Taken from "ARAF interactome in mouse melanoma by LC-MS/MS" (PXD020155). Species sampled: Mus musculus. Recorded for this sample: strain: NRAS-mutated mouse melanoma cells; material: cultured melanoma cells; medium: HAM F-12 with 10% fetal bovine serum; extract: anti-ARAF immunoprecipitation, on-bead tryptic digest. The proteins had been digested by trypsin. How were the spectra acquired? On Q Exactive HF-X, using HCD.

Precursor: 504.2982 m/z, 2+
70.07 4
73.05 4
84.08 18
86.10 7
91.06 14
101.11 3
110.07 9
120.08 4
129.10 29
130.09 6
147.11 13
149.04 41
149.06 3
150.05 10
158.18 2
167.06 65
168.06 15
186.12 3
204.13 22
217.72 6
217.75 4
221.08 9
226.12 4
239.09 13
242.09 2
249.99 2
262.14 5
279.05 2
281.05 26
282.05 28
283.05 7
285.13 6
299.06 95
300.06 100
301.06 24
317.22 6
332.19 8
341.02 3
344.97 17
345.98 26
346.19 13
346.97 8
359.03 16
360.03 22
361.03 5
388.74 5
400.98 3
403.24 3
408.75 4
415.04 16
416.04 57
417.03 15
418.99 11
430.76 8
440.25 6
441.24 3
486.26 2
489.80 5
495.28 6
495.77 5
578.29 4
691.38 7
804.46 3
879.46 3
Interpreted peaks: 147.11 = y1 +K; 204.13 = y2 +G; 317.22 = y3 +I; 430.76 = y7 2+; 285.13 = b2 +FH; 441.24 = b3 +R; 578.29 = b4 +H; 691.38 = b5 +L; 346.19 = b5 2+; 804.46 = b6 +I; 129.10 = y1-H2O; 130.09 = y1-NH3; 186.12 = y2-H2O; 84.08 = imm(K-NH3); 86.10 = imm(L/I); 101.11 = imm(K); 110.07 = imm(H); 120.08 = imm(F)
Best match: FHRHLIGK
Match confidence: highly likely, 90%
Theoretical neutral mass: 1006.5825 Da; Error: -0.6 ppm; Share of listed intensity explained: 18%; Backbone bonds with an ion: 7 of 7; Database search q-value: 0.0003